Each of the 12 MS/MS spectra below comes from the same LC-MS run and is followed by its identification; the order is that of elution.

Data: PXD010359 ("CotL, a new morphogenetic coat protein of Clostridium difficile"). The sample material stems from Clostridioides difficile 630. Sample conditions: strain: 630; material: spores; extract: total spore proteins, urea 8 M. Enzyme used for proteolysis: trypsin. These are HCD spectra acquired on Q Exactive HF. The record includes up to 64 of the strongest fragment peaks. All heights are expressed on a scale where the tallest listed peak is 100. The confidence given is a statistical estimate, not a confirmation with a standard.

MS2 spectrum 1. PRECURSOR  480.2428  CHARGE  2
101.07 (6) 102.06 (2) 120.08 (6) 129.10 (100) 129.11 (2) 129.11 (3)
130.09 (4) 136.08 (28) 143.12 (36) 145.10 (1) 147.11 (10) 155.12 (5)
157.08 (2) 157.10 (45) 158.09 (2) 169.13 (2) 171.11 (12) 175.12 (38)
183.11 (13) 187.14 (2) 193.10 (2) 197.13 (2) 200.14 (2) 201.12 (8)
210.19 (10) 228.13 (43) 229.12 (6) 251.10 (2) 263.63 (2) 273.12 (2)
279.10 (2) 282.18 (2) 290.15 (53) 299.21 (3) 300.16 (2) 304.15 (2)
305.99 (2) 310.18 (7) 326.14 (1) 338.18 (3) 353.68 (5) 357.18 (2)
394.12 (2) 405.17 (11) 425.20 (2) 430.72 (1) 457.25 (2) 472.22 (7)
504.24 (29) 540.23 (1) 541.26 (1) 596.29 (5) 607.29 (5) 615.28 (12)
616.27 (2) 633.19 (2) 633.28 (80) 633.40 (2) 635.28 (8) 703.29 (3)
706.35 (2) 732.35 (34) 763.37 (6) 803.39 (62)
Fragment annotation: {"imm E": 102.06, "a2": 129.10, "imm R": 129.11, "int(VA-CO)": 143.12, "b2": 157.10, "y1-NH3": 158.09, "int(VA)": 171.11, "y1": 175.12, "a3": 200.14, "int(VE-CO)": 201.12, "b3": 228.13, "int(VE)": 229.12, "y2-NH3": 273.12, "y2": 290.15, "int(AVE)": 300.16, "y3": 405.17, "y4": 504.24, "y5-H2O": 615.28, "y5": 633.28, "y6": 732.35, "y7": 803.39}
Putative peptide: GVAVEVDDR (prob. 99%)

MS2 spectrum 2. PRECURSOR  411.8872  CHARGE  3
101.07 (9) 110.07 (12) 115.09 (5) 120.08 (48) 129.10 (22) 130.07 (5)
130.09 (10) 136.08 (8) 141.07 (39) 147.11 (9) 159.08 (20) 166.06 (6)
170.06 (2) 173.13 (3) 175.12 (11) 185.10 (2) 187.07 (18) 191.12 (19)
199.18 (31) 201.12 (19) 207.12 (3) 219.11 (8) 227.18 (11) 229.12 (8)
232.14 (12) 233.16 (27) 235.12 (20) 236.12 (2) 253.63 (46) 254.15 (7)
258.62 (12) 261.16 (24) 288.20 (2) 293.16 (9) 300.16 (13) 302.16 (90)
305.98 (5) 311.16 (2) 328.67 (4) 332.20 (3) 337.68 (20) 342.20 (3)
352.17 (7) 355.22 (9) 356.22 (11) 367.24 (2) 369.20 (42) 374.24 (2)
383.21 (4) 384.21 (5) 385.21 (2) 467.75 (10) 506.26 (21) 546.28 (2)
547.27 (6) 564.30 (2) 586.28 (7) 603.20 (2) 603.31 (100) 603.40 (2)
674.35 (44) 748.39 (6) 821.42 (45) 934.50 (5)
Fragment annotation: {"imm H": 110.07, "imm F": 120.08, "a2": 159.08, "y1": 175.12, "y3^2": 185.10, "b2": 187.07, "int(FA-CO)": 191.12, "int(II-CO)": 199.18, "int(DI-CO)": 201.12, "int(PH-CO)": 207.12, "int(FA)": 219.11, "int(II)": 227.18, "int(DI)": 229.12, "y2": 232.14, "int(IF-CO)": 233.16, "int(PH)": 235.12, "y4^2": 253.63, "int(IF)": 261.16, "b3": 300.16, "y5^2": 302.16, "int(IFA)": 332.20, "y6^2": 337.68, "int(DII)": 342.20, "y3-NH3": 352.17, "y3": 369.20, "int(IIF)": 374.24, "y8^2": 467.75, "y4": 506.26, "y5-NH3": 586.28, "y5": 603.31, "y6": 674.35, "y7": 821.42, "y8": 934.50}
Putative peptide: ADIIFAPHHGR (prob. 99%)

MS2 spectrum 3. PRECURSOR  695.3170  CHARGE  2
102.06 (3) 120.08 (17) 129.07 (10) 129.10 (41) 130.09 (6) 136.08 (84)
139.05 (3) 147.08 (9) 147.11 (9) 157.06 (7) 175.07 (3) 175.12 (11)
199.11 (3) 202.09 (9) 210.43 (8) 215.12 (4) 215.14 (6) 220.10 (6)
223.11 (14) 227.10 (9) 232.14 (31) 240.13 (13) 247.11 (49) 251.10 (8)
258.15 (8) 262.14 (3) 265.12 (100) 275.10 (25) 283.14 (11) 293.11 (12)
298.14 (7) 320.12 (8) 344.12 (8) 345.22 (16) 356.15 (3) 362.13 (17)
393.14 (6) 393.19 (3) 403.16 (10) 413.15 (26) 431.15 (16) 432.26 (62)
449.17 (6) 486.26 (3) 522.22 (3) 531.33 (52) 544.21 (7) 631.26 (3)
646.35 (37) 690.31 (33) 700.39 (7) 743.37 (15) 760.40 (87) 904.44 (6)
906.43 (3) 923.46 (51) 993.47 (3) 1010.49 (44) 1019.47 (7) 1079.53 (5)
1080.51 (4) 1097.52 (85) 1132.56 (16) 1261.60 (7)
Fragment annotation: {"a1": 102.06, "imm Y": 136.08, "int(SS-CO)": 147.08, "int(SS-H2O)": 157.06, "int(SS)": 175.07, "y1": 175.12, "y2-NH3": 215.12, "int(YS-CO)": 223.11, "y2": 232.14, "int(SIG-H2O)": 240.13, "int(YS)": 251.10, "int(SIG)": 258.15, "a2": 265.12, "b2-H2O": 275.10, "b2": 293.11, "y3": 345.22, "b3-H2O": 362.13, "y4": 432.26, "b4-H2O": 449.17, "y5": 531.33, "y6": 646.35, "y7-NH3": 743.37, "y7": 760.40, "y8-NH3": 906.43, "y8": 923.46, "y9": 1010.49, "y10": 1097.52}
Putative peptide: EYSSYNDVSIGR (prob. 99%)

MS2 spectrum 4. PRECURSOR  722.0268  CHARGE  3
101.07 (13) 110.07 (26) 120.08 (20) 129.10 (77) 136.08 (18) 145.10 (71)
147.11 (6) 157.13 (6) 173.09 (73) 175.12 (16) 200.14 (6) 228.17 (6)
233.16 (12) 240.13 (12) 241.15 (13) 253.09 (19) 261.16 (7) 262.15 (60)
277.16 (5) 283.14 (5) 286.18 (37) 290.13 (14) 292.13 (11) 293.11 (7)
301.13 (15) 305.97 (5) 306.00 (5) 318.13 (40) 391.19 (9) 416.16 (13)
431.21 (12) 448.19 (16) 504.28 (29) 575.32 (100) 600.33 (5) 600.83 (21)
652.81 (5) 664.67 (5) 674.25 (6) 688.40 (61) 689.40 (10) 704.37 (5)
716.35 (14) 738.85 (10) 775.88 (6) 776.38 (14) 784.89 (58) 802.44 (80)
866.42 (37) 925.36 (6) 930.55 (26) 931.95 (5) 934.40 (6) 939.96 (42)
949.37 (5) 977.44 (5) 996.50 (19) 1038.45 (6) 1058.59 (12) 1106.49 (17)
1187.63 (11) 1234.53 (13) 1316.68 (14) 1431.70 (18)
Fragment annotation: {"imm Q": 101.07, "imm H": 110.07, "imm F": 120.08, "imm Y": 136.08, "a2": 145.10, "b2": 173.09, "y1": 175.12, "int(IF-CO)": 233.16, "int(HD)": 253.09, "int(IF)": 261.16, "y2": 262.15, "b3": 286.18, "int(YH)": 301.13, "y3": 391.19, "int(YHD)": 416.16, "int(FYH)": 448.19, "y4": 504.28, "y5": 575.32, "y16^3": 664.67, "y6": 688.40, "y12^2": 716.35, "b12^2": 738.85, "y13-H2O^2": 775.88, "y13-NH3^2": 776.38, "y13^2": 784.89, "y7": 802.44, "y14^2": 866.42, "y8": 930.55, "y15^2": 939.96, "b8": 977.44, "y16^2": 996.50, "y9": 1058.59, "b9": 1106.49, "y10": 1187.63, "b10": 1234.53, "y11": 1316.68, "y12": 1431.70}
Putative peptide: TAIFYHDEEQKNIALESR (prob. 99%)

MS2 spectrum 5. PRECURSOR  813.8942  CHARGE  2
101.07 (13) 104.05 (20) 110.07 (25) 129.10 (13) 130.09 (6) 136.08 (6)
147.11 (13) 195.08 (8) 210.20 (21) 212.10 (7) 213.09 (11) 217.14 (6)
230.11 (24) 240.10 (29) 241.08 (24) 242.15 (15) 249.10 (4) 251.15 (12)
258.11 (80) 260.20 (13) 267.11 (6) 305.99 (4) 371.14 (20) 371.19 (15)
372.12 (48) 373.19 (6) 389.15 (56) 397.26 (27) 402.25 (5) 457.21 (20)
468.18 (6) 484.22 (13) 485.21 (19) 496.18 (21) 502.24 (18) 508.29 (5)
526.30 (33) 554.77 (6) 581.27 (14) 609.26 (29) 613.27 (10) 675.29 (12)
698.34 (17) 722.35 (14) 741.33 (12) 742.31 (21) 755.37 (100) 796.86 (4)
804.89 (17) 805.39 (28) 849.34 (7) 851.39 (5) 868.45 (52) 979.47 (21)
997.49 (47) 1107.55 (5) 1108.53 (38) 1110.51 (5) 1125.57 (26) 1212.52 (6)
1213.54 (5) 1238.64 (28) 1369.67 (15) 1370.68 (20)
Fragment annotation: {"a1": 101.07, "imm M": 104.05, "imm H": 110.07, "y1-H2O": 129.10, "y1-NH3": 130.09, "y1": 147.11, "a2": 230.11, "b2-H2O": 240.10, "b2-NH3": 241.08, "int(LQ)": 242.15, "int(EH-H2O)": 249.10, "int(HI)": 251.15, "b2": 258.11, "y2": 260.20, "int(EH)": 267.11, "b3-H2O": 371.14, "int(LQE)": 371.19, "b3-NH3": 372.12, "int(MLQ)": 373.19, "b3": 389.15, "y3": 397.26, "b4-H2O": 484.22, "b4-NH3": 485.21, "b4": 502.24, "y4-H2O": 508.29, "y4": 526.30, "b12-H2O^2": 675.29, "y6": 698.34, "b6-H2O": 741.33, "b6-NH3": 742.31, "y7": 755.37, "precursor-H2O^2": 804.89, "precursor-NH3^2": 805.39, "y8": 868.45, "y9": 997.49, "y10-H2O": 1107.55, "y10-NH3": 1108.53, "b11-H2O": 1212.52, "y11": 1238.64, "y12": 1369.67, "y12 isotope": 1370.68}
Putative peptide: QEMLQEIGGDEHIK (prob. 99%)

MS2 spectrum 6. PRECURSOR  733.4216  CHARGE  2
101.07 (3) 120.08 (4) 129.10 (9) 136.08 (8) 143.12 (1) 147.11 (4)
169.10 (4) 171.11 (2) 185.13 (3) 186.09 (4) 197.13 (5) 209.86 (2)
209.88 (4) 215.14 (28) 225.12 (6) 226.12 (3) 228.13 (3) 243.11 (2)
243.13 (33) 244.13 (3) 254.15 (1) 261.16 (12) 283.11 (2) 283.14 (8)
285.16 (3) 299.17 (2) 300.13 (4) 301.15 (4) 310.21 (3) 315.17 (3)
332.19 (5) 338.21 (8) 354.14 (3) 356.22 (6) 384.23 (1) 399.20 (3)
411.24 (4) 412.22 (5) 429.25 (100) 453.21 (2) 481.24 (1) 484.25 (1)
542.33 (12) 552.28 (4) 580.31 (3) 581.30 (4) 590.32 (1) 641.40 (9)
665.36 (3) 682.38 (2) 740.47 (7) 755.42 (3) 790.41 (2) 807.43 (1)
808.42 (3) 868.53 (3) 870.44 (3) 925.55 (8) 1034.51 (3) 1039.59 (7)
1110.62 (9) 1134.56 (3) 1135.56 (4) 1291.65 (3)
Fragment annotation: {"imm Q": 101.07, "y1-H2O": 129.10, "y1": 147.11, "int(PA)": 169.10, "int(IA)": 185.13, "int(AN)": 186.09, "a2": 215.14, "b2-H2O": 225.12, "int(QV)": 228.13, "int(ANG)": 243.11, "b2": 243.13, "y2-NH3": 244.13, "y2": 261.16, "int(PAN)": 283.14, "int(GQV)": 285.16, "int(IAN)": 299.17, "int(NGQ)": 300.13, "int(VIP)": 310.21, "y3-NH3": 315.17, "y3": 332.19, "b3-H2O": 338.21, "b3": 356.22, "int(GQVV)": 384.23, "int(NGQV)": 399.20, "y4-H2O": 411.24, "y4-NH3": 412.22, "y4": 429.25, "y5": 542.33, "b6-H2O": 580.31, "b6-NH3": 581.30, "y6": 641.40, "y7": 740.47, "b8-H2O": 807.43, "b8-NH3": 808.42, "y8": 868.53, "y9": 925.55, "y10": 1039.59, "y11": 1110.62}
Putative peptide: ELIANGQVVIPANK (prob. 99%)

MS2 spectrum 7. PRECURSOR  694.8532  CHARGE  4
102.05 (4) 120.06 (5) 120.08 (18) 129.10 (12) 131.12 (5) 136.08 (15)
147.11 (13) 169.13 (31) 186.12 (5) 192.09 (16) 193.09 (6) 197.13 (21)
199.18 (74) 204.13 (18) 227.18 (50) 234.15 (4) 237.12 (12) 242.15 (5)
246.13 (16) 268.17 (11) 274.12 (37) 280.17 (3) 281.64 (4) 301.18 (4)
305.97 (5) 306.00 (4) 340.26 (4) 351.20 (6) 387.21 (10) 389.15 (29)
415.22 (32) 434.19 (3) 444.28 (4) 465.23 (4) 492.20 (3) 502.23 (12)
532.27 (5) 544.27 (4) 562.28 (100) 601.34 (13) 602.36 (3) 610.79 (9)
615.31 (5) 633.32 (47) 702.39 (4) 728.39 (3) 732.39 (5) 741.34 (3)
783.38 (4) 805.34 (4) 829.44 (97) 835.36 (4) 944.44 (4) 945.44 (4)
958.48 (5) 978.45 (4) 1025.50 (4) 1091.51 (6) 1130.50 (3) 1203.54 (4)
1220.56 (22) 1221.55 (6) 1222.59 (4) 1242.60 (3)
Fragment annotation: {"imm E": 102.05, "y1-H2O": 129.10, "y1": 147.11, "int(PV-CO)": 169.13, "int(GK)": 186.12, "int(PV)": 197.13, "a2": 199.18, "b2": 227.18, "y2": 234.15, "int(IC[Carbamidomethyl]-CO)": 246.13, "int(PVA)": 268.17, "int(IC[Carbamidomethyl])": 274.12, "y6^2": 281.64, "b3": 340.26, "int(LIC[Carbamidomethyl])": 387.21, "int(C[Carbamidomethyl]ID)": 389.15, "y9^2": 415.22, "y5": 465.23, "int(IC[Carbamidomethyl]ID)": 502.23, "y6-H2O": 544.27, "y6": 562.28, "y7-H2O": 615.31, "y7": 633.32, "y8": 732.39, "y9": 829.44, "y10": 958.48}
Putative peptide: LLIC[Carbamidomethyl]IDPGHQGKGDSNLEPVAPGSSSK (prob. 90%)

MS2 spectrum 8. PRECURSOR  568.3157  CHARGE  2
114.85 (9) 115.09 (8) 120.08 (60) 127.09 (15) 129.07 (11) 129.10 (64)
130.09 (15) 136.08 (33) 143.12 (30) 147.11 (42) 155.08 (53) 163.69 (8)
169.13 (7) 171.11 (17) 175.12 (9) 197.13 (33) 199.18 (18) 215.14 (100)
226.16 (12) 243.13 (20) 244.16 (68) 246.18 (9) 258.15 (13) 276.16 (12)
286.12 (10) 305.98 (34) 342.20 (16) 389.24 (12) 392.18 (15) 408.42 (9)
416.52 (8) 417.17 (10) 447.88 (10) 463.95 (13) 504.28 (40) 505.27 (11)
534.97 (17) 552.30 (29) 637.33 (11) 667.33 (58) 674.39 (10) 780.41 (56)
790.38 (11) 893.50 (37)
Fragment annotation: {"y1-H2O": 129.10, "y1-NH3": 130.09, "imm Y": 136.08, "y1": 147.11, "a2": 215.14, "b2": 243.13, "y2-H2O": 258.15, "y2": 276.16, "int(ILD)": 342.20, "y3": 389.24, "int(LDY)": 392.18, "y5": 667.33, "y6": 780.41, "y7": 893.50}
Putative peptide: EIILDYIEK (prob. 99%)

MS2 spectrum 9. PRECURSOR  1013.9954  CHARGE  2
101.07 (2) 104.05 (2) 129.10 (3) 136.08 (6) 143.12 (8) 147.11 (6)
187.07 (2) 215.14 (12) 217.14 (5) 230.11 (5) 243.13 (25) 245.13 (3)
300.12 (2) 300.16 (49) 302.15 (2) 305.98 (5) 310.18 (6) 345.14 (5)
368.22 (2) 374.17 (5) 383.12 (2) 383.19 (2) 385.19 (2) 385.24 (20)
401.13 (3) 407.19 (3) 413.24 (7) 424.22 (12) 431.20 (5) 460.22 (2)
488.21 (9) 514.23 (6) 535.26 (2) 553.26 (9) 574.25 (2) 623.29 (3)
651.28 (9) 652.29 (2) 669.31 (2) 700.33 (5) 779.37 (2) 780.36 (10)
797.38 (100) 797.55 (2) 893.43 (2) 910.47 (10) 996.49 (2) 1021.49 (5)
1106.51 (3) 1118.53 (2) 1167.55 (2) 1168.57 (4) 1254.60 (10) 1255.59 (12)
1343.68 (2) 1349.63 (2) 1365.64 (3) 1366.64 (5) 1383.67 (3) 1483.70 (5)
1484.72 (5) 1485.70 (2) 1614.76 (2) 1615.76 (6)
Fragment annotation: {"imm Q": 101.07, "imm M": 104.05, "y1-H2O": 129.10, "imm Y": 136.08, "y1": 147.11, "int(EG)": 187.07, "a2": 215.14, "int(PF-CO)": 217.14, "int(TQ)": 230.11, "b2": 243.13, "int(PF)": 245.13, "b3": 300.16, "int(GIM)": 302.15, "y2": 310.18, "int(QSE)": 345.14, "int(PFE)": 374.17, "a4": 385.24, "y3-NH3": 407.19, "b4": 413.24, "y3": 424.22, "int(EGIM)": 431.20, "int(PFEN)": 488.21, "y4": 553.26, "int(PFENY)": 651.28, "y5": 700.33, "y6-H2O": 779.37, "y6-NH3": 780.36, "y6": 797.38, "y7": 910.47, "y8-NH3": 1021.49, "y10": 1254.60, "y11-NH3": 1365.64, "y12": 1483.70, "y12 isotope": 1484.72, "y13": 1614.76}
Putative peptide: IEGIMTQSEQIPFENYK (prob. 99%)

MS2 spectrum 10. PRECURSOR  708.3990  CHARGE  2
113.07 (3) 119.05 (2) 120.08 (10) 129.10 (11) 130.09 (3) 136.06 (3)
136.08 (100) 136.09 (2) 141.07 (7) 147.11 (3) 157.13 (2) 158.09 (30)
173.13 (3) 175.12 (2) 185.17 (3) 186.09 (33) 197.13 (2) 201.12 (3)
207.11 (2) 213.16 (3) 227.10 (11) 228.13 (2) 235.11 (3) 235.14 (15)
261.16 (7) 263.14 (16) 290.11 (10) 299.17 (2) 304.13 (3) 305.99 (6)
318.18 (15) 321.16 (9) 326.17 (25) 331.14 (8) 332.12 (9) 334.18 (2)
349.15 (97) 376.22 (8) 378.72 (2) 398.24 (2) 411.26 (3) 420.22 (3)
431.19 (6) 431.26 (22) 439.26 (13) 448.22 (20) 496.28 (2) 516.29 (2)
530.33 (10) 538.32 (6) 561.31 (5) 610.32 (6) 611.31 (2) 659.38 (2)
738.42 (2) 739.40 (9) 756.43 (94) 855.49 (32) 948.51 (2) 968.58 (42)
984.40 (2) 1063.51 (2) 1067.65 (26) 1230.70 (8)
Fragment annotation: {"y1-H2O": 129.10, "y1-NH3": 130.09, "imm Y": 136.08, "y1": 147.11, "a2": 158.09, "int(VI-CO)": 185.17, "b2": 186.09, "int(VP)": 197.13, "int(AY-CO)": 207.11, "int(VI)": 213.16, "int(PE)": 227.10, "int(AY)": 235.11, "int(YV-CO)": 235.14, "y2": 261.16, "int(YV)": 263.14, "y3": 318.18, "a3": 321.16, "int(VPE)": 326.17, "b3-H2O": 331.14, "b3-NH3": 332.12, "int(AYV)": 334.18, "b3": 349.15, "int(YVI)": 376.22, "y7^2": 378.72, "a4": 420.22, "b4-NH3": 431.19, "y4": 431.26, "int(IVPE)": 439.26, "b4": 448.22, "y5": 530.33, "b5": 561.31, "int(PEVLGN)": 610.32, "y6": 659.38, "y7-H2O": 738.42, "y7": 756.43, "y8": 855.49, "y9": 968.58, "y10": 1067.65}
Putative peptide: NAYVIVPEVLGNK (prob. 99%)

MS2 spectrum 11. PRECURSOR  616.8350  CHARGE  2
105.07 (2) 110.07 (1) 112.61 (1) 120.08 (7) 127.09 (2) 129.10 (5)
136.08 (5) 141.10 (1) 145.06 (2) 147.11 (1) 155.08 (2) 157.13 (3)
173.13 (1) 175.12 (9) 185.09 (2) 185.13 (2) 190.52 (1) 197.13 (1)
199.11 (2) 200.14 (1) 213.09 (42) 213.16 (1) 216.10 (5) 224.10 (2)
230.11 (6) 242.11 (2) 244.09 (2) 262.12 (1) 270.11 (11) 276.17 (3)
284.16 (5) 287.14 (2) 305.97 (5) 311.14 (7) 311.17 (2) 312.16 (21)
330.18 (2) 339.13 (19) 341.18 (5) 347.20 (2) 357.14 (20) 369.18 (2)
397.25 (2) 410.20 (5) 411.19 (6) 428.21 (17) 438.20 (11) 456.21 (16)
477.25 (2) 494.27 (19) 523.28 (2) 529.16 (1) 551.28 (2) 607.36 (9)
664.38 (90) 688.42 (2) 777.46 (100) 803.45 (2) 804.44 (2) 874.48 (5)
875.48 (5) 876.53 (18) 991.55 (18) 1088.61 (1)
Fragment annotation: {"imm F": 120.08, "int(GP-CO)": 127.09, "b2": 145.06, "int(GP)": 155.08, "y1": 175.12, "int(PD-CO)": 185.09, "int(PD)": 213.09, "int(VI)": 213.16, "b3-H2O": 224.10, "b3": 242.11, "int(GPD)": 270.11, "y2": 276.17, "int(PDV)": 312.16, "y3-NH3": 330.18, "b4-H2O": 339.13, "y3": 347.20, "b4": 357.14, "int(GPDV)": 369.18, "a5": 428.21, "b5-H2O": 438.20, "b5": 456.21, "y4-NH3": 477.25, "y4": 494.27, "b6-H2O": 551.28, "y5": 607.36, "y6": 664.38, "y7": 777.46, "y8": 876.53, "y9": 991.55, "y10": 1088.61}
Putative peptide: SGPDVIGIFATR (prob. 99%)

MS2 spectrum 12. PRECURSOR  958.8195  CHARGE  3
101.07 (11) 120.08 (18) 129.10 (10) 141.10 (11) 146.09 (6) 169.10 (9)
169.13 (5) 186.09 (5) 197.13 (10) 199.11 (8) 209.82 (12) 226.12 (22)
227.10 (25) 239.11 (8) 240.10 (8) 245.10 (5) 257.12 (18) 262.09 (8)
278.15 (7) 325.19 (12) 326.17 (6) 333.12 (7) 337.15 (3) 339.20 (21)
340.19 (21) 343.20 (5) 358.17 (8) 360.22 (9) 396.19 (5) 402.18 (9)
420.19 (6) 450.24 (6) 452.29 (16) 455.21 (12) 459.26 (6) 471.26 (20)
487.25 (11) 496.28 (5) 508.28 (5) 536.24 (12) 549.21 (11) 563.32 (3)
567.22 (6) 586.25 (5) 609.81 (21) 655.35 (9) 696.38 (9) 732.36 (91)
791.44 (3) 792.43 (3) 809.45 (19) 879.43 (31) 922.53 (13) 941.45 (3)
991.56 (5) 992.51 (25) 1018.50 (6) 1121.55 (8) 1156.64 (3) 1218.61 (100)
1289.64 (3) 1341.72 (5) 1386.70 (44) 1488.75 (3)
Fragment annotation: {"imm Q": 101.07, "imm F": 120.08, "y1-H2O": 129.10, "int(PA-CO)": 141.10, "int(PA)": 169.10, "int(AGG)": 186.09, "b2-H2O": 197.13, "int(PE-CO)": 199.11, "int(QP)": 226.12, "int(PE)": 227.10, "int(M[Oxidation]P)": 245.10, "int(QQ)": 257.12, "int(GGM[Oxidation])": 262.09, "y2": 278.15, "b3-H2O": 325.19, "b3-NH3": 326.17, "int(AGGM[Oxidation])": 333.12, "int(PQI)": 339.20, "int(PEL)": 340.19, "b3": 343.20, "y6-NH3^2": 358.17, "int(PQII)": 452.29, "int(PVEE)": 455.21, "b4": 471.26, "int(PELF)": 487.25, "int(PAPEL)": 508.28, "y4": 536.24, "int(PVEEM)": 586.25, "y10^2": 609.81, "int(PAPELF)": 655.35, "b6": 696.38, "y6": 732.36, "b7-H2O": 791.44, "b7-NH3": 792.43, "b7": 809.45, "y7": 879.43, "b8": 922.53, "b9-H2O": 991.56, "y8": 992.51, "y9": 1121.55, "b10": 1156.64, "y10": 1218.61, "y11": 1289.64, "b13": 1341.72, "y12": 1386.70, "b14": 1488.75}
Putative peptide: LTQQPQIISFAGGM[Oxidation]PAPELFPVEEMK (prob. 99%)